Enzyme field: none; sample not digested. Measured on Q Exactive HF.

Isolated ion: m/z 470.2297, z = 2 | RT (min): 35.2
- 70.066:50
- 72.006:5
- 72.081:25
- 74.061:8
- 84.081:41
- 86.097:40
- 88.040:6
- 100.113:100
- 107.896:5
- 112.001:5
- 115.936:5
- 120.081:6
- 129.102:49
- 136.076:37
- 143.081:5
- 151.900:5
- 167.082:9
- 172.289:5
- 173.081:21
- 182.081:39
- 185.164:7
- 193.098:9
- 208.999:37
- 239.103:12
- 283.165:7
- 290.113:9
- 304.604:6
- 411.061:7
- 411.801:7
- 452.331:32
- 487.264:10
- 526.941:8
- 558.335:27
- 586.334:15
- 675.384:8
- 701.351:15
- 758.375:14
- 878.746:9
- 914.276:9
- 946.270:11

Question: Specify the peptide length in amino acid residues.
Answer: The peptide has 9 residues.

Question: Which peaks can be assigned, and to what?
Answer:
Imm-V 72.081
Imm-D 88.040
Imm-Y 136.076
y1 182.081
y2 239.103
b5 487.264
a6 558.335
b6 586.334
b7 701.351
b8 758.375

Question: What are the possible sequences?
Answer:
* SRVSGVDGY (prob. 99%)

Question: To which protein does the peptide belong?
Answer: DNA replication licensing factor MCM6 (MCM6, Q14566), residues 268 to 276.

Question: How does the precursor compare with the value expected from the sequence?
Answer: -1.0 ppm, based on a calculated m/z of 470.2302.

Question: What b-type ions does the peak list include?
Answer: b5, b6, b7 and b8.